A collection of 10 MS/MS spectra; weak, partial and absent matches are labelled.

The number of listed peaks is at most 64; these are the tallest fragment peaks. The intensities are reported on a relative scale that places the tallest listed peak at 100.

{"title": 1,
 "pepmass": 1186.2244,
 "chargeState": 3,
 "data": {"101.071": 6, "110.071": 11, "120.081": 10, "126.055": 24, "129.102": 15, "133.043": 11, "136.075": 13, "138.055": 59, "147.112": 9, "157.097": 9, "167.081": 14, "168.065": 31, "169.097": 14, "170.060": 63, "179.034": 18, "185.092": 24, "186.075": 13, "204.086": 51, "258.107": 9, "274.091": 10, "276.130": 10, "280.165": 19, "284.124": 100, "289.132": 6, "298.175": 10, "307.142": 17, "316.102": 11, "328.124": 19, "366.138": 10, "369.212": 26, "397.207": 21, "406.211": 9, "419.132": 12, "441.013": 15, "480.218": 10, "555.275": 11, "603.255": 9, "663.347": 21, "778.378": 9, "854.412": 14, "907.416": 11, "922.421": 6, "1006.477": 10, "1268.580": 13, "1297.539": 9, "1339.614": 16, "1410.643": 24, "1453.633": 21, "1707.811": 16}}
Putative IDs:
  [+43.0058]-SQC[+57.0215]LAEIEHDNIPADLPSIAADFVEDKEVC[+57.0215]K (0.35)
Interpreted peaks:
101.071	imm Q
110.071	imm H
120.081	imm F
129.102	y1-H2O
133.043	imm C(cam)
147.112	y1
258.107	int. AAD
280.165	int. LPS-H2O
284.124	int. PAD
289.132	y2-H2O
298.175	int. LPS
307.142	y2
369.212	int. PSIA
397.207	int. IPAD
406.211	y3
419.132	b3
480.218	int. HDNI
555.275	int. PSIAAD
603.255	b5
663.347	y5
778.378	y6
854.412	y15^2
907.416	y7
1006.477	y8
1268.580	y10
1339.614	y11
1410.643	y12
1453.633	b12
1707.811	y15

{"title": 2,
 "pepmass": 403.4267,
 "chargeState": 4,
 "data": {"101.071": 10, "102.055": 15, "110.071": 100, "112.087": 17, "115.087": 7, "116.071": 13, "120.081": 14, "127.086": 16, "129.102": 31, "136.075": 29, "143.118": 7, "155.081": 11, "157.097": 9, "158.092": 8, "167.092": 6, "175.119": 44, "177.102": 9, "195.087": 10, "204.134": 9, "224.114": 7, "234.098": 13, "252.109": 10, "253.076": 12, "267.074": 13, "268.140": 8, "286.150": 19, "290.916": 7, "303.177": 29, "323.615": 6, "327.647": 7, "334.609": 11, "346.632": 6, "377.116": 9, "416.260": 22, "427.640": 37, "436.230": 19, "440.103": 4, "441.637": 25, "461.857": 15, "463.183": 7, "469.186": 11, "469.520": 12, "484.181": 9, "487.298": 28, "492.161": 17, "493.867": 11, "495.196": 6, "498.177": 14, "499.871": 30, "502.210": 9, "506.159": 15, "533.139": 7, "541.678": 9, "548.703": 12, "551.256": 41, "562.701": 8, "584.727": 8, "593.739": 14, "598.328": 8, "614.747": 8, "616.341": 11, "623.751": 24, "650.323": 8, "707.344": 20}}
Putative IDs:
  IGGHGGEYGEEALQR plus a calcium ion in place of two protons (+37.947 Da), site not determined (0.90)
Interpreted peaks:
101.071	imm Q
102.055	imm E
110.071	imm H
112.087	imm R-NH3
136.075	imm Y
143.118	a2
158.092	y1-NH3
167.092	int. GH-CO
175.119	y1
195.087	int. GH
252.109	int. GGH
286.150	y2-NH3
303.177	y2
416.260	y3
461.857	y12^3
487.298	y4
498.177	b10^2
499.871	y14^3
502.210	y8^2
562.701	b11^2
598.328	y5-H2O
614.747	y11-H2O^2
616.341	y5
623.751	y11^2

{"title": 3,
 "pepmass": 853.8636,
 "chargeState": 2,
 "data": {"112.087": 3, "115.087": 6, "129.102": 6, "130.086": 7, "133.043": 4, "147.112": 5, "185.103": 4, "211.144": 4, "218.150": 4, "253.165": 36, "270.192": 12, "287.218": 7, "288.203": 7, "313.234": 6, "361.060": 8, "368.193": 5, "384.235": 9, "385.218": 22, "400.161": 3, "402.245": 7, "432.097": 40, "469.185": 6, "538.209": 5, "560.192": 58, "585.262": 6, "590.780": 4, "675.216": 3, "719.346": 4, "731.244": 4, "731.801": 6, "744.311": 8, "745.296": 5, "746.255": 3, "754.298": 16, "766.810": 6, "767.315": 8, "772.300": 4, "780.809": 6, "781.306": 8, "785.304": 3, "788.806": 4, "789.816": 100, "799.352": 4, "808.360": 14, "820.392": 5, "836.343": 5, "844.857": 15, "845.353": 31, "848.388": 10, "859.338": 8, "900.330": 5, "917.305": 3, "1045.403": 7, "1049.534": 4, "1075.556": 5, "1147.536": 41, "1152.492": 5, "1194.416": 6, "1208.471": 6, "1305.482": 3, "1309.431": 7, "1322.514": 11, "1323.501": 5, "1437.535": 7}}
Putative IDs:
  LRDNYGELADC[+57.0215]C[+57.0215]AK, carrying a sodium ion in place of a proton (+21.982 Da) at an undetermined site (0.90)
Interpreted peaks:
112.087	imm R-NH3
129.102	y1-H2O
130.086	y1-NH3
133.043	imm C(cam)
147.112	y1
218.150	y2
253.165	b2-NH3
270.192	b2
368.193	b3-NH3
385.218	b3
538.209	y4
585.262	b10^2
675.216	y5
719.346	b6
745.296	b12^2
746.255	y6
772.300	b13-NH3^2
780.809	b13^2
781.306	b13^2 M+1
788.806	y13-NH3^2
820.392	a7
844.857	precursor-H2O^2
845.353	precursor-NH3^2
848.388	b7
859.338	y7
1045.403	y9
1152.492	b10-NH3
1208.471	y10
1305.482	y11-NH3
1322.514	y11
1437.535	y12

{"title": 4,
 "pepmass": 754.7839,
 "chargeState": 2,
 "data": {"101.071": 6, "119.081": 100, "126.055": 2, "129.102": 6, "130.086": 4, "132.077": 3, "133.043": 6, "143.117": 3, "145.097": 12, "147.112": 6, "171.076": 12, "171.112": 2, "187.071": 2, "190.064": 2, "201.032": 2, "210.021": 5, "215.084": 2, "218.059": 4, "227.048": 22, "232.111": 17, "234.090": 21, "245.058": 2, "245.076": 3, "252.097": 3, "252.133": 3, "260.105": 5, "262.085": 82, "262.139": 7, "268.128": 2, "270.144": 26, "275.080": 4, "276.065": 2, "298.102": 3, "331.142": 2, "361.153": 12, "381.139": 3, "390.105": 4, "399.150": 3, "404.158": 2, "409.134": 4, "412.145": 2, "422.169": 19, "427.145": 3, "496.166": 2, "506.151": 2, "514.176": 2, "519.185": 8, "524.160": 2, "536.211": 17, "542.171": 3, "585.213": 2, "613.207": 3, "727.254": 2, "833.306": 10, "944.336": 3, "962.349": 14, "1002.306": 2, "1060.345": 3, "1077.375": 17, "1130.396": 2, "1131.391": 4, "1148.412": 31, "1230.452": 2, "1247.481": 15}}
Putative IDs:
  TC[+57.0215]VADEN[-17.0265]AENC[+57.0215]DK (0.65)
  TC[+57.0215]VADENAEN[-17.0265]C[+57.0215]DK (0.10)
Interpreted peaks, assuming the first:
129.102	y1-H2O
130.086	y1-NH3
133.043	imm C(cam)
143.117	int. VA-CO
147.112	y1
171.112	int. VA
187.071	int. AD
232.111	int. C[+57.0215]V-CO
234.090	a2
245.076	int. DE
260.105	int. C[+57.0215]V
262.085	b2
262.139	y2
275.080	int. NC[+57.0215]
276.065	int. C[+57.0215]D
298.102	int. EN[-17.0265]A
331.142	int. C[+57.0215]VA
361.153	b3
390.105	int. NC[+57.0215]D
404.158	y3-H2O
412.145	int. N[-17.0265]AEN
422.169	y3
427.145	int. EN[-17.0265]AE
519.185	y4-NH3
536.211	y4
833.306	y7
944.336	y8-H2O
962.349	y8
1060.345	y9-NH3
1077.375	y9
1130.396	y10-H2O
1131.391	y10-NH3
1148.412	y10
1230.452	y11-NH3
1247.481	y11

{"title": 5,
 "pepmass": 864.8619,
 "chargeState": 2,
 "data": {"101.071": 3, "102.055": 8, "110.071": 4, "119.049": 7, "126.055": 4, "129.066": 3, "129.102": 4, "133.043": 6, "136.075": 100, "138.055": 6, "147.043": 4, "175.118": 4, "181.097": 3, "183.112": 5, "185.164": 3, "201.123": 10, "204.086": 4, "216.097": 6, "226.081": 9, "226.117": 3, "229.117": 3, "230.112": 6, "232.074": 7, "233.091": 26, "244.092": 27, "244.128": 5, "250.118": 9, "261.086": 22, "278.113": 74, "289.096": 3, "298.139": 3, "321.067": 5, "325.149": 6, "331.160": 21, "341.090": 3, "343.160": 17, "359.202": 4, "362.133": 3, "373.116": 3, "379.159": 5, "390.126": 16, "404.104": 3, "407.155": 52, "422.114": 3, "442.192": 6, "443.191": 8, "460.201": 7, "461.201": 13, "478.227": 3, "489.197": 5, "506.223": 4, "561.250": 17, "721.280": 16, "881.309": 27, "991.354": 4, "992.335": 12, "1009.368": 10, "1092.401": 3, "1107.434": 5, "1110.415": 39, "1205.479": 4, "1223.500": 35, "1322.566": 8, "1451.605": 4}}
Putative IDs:
  YNEVLTQC[+57.0215]C[+57.0215]TESD[-18.0106]K (0.90)
Monoisotopic mass: 1727.7131 Da
Share of listed intensity explained: 84%
Bonds covered: 11 of 13
Interpreted peaks:
101.071	imm Q
102.055	imm E
129.102	y1-H2O
133.043	imm C(cam)
136.075	imm Y
201.123	int. EV-CO
216.097	int. NE-CO
226.081	int. NE-H2O
226.117	y2-H2O
229.117	int. EV
230.112	int. TQ
244.092	int. NE
244.128	y2
250.118	a2
261.086	b2-NH3
278.113	b2
289.096	int. QC[+57.0215]
321.067	int. C[+57.0215]C[+57.0215]
325.149	int. NEV-H2O
331.160	y3
343.160	int. NEV
379.159	a3
390.126	b3-NH3
404.104	int. C[+57.0215]C[+57.0215]T-H2O
407.155	b3
422.114	int. C[+57.0215]C[+57.0215]T
442.192	y4-H2O
460.201	y4
478.227	a4
489.197	b4-NH3
506.223	b4
561.250	y5
721.280	y6
881.309	y7
991.354	y8-H2O
992.335	y8-NH3
1009.368	y8
1092.401	y9-H2O
1110.415	y9
1205.479	y10-H2O
1223.500	y10
1322.566	y11
1451.605	y12

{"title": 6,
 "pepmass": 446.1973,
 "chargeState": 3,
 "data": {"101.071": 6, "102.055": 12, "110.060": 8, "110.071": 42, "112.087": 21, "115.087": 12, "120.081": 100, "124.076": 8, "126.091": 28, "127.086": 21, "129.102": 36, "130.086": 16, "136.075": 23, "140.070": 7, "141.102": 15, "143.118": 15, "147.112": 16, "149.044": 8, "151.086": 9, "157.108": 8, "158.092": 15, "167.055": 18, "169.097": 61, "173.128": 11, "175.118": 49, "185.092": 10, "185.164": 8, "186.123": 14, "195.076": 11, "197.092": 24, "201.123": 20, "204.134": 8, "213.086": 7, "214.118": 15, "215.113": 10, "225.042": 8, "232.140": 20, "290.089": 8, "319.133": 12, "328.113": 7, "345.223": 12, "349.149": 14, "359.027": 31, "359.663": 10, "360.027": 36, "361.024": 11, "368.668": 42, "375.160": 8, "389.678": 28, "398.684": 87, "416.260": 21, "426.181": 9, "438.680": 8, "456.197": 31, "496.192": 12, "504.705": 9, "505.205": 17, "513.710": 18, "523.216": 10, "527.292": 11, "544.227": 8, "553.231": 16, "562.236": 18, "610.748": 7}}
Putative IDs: not identified

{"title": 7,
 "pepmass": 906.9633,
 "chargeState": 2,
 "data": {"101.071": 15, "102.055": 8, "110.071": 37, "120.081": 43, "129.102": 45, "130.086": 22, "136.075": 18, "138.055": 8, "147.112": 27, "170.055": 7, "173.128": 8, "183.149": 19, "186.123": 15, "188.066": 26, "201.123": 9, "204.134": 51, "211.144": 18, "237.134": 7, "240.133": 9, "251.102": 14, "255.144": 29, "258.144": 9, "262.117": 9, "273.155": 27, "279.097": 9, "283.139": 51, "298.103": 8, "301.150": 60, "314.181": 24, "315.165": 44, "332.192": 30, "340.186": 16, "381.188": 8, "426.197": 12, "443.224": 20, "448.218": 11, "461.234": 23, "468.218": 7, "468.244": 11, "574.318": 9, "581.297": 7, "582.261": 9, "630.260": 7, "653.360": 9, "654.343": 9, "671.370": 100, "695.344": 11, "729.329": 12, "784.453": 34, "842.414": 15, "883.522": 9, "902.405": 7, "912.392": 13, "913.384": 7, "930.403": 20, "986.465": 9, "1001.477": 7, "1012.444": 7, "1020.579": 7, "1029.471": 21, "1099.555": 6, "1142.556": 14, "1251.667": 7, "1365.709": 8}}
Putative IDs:
  [+43.0058]-GSIFNSGSHVLPLEQGK (0.90)
Monoisotopic mass: 1811.9166 Da
Share of listed intensity explained: 83%
Bonds covered: 13 of 16
Interpreted peaks:
101.071	imm Q
102.055	imm E
110.071	imm H
120.081	imm F
129.102	y1-H2O
130.086	y1-NH3
147.112	y1
170.055	b2-H2O
173.128	int. SI-CO
183.149	int. LP-CO
186.123	y2-H2O
188.066	b2
201.123	int. SI
204.134	y2
211.144	int. LP
237.134	int. HV
262.117	int. FN
273.155	a3
283.139	b3-H2O
301.150	b3
314.181	y3-H2O
315.165	y3-NH3
332.192	y3
340.186	int. PLE
381.188	int. GSHV
443.224	y4-H2O
448.218	b4
461.234	y4
468.244	int. PLEQ
574.318	y5
653.360	y6-H2O
654.343	y6-NH3
671.370	y6
784.453	y7
883.522	y8
902.405	a9
912.392	b9-H2O
913.384	b9-NH3
930.403	b9
1001.477	a10
1012.444	b10-NH3
1020.579	y9
1029.471	b10
1142.556	b11
1251.667	y12
1365.709	y13

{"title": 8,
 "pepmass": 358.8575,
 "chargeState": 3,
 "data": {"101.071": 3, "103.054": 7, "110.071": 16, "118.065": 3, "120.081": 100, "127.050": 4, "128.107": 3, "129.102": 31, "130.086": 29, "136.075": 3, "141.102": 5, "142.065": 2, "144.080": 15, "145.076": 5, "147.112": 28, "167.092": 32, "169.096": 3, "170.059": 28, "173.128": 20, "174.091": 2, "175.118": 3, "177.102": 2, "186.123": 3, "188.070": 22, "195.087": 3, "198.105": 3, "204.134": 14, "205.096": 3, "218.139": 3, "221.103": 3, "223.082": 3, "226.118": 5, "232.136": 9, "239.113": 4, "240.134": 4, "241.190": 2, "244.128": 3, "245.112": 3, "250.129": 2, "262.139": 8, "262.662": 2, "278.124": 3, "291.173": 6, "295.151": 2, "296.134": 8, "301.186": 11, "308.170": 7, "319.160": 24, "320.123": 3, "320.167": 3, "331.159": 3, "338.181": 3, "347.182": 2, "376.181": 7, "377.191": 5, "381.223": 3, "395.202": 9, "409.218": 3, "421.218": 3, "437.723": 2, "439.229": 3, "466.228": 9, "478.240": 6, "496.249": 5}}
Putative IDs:
  [+57.0215]-SIHTLFGDK (0.30)
  [+57.0215]-SLHTLFGDK (0.30)
  SIH[+57.0215]TLFGDK (0.10)
Interpreted peaks, assuming the first:
110.071	imm H
120.081	imm F
129.102	y1-H2O
130.086	y1-NH3
147.112	y1
177.102	int. FG-CO
198.105	b3^2
205.096	int. FG
221.103	int. HT-H2O
239.113	int. HT
240.134	b2-H2O
244.128	y2-H2O
245.112	y2-NH3
262.139	y2
319.160	y3
320.123	int. FGD
377.191	b3-H2O
395.202	b3
466.228	y4
478.240	b4-H2O
496.249	b4

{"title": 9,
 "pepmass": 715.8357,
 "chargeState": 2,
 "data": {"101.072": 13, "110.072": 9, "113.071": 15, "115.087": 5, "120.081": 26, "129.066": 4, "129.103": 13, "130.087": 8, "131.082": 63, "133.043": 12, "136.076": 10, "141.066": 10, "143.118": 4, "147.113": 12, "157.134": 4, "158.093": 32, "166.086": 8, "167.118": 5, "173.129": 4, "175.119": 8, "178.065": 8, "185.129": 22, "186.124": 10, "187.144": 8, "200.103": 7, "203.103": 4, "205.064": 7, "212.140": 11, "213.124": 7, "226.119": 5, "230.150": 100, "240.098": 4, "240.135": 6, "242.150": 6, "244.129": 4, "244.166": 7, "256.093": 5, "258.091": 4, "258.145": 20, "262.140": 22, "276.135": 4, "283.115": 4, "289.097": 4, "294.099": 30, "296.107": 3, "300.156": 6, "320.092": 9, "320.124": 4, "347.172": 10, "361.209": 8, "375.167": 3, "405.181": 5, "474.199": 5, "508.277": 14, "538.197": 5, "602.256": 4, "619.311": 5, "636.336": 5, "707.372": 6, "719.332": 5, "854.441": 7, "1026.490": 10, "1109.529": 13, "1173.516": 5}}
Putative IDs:
  [+57.0215]-TVM[+15.9949]GDFAQFVDK (0.70)
Interpreted peaks:
101.072	imm Q
120.081	imm F
129.103	y1-H2O
130.087	y1-NH3
131.082	a1
147.113	y1
200.103	int. AQ
205.064	int. M[+15.9949]G
230.150	a2
240.135	b2-H2O
244.129	y2-H2O
258.145	b2
262.140	y2
276.135	int. QF
320.092	int. M[+15.9949]GD
320.124	int. GDF
347.172	int. FAQ
361.209	y3
405.181	b3
508.277	y4
619.311	y5-NH3
636.336	y5
707.372	y6
854.441	y7
1026.490	y9
1109.529	y10-CH4SO
1173.516	y10

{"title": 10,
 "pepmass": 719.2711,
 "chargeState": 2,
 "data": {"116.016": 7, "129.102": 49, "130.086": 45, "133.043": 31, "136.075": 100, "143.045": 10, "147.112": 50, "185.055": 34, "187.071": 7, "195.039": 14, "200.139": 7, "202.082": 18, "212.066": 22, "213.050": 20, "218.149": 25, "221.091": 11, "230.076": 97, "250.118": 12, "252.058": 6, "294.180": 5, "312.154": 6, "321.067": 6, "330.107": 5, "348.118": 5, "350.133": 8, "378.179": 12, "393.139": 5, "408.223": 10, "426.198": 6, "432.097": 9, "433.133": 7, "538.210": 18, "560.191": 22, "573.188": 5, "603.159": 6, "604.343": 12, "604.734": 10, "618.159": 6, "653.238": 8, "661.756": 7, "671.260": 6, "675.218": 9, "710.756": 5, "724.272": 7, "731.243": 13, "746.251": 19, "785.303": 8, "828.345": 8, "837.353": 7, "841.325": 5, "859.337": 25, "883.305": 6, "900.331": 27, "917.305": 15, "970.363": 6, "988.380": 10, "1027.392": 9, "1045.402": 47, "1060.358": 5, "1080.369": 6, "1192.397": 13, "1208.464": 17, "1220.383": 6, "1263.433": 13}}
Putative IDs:
  DNYGELADC[+57.0215]C[+57.0215]AK + a sodium ion in place of a proton (+21.982 Da) (site open) (0.90)
Interpreted peaks:
129.102	y1-H2O
130.086	y1-NH3
133.043	imm C(cam)
136.075	imm Y
147.112	y1
187.071	int. AD
200.139	y2-H2O
202.082	a2
212.066	b2-H2O
213.050	b2-NH3
218.149	y2
221.091	int. YG
230.076	b2
321.067	int. C[+57.0215]C[+57.0215]
378.179	y3
393.139	b3
433.133	b4-NH3
538.210	y4
604.734	y10^2
653.238	y5
661.756	y11^2
710.756	precursor-NH3^2
724.272	y6
785.303	b7
837.353	y7
883.305	b8-NH3
900.331	b8
970.363	y8-H2O
988.380	y8
1027.392	y9-H2O
1045.402	y9
1060.358	b9
1192.397	a10
1208.464	y10
1220.383	b10

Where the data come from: Sample from Rattus norvegicus. The digesting enzyme was trypsin.